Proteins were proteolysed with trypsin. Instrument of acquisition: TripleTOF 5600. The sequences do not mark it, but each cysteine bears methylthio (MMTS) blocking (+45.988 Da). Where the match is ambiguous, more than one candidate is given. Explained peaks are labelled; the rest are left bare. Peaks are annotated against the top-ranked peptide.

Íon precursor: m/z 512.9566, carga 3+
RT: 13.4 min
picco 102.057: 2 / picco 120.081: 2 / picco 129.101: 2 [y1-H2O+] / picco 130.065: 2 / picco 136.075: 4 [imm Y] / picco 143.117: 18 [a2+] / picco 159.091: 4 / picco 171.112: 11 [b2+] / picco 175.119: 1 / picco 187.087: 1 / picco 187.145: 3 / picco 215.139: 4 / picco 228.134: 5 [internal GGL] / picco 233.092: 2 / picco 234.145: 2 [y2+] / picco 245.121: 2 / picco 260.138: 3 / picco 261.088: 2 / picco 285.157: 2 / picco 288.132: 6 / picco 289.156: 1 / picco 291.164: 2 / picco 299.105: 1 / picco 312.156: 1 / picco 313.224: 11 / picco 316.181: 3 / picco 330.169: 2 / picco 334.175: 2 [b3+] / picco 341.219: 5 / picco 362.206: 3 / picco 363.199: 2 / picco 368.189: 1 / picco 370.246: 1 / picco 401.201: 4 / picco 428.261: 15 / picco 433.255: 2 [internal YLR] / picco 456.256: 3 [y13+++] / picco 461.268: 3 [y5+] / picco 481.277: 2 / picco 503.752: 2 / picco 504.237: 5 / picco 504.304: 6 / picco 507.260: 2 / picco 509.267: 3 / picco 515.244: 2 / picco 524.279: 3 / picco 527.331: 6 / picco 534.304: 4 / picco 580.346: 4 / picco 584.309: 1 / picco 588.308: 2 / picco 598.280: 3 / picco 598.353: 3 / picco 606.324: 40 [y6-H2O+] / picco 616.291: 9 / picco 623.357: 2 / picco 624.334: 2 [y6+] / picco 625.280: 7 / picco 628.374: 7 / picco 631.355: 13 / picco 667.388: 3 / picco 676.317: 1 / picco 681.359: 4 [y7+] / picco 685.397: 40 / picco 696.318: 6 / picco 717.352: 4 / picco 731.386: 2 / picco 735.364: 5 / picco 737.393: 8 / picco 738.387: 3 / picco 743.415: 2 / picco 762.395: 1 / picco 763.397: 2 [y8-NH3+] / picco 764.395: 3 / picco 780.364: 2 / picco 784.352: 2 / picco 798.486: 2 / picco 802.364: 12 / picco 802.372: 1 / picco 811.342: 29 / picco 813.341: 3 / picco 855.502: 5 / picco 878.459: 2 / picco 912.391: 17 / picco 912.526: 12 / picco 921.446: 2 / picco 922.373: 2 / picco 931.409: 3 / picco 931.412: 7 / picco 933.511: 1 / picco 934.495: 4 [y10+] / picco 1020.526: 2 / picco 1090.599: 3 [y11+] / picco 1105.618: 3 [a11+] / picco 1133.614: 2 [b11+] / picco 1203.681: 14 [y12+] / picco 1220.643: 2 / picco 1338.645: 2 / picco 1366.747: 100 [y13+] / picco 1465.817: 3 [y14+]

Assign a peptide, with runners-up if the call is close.
- AVYLRPGVGYGGLSK, 99%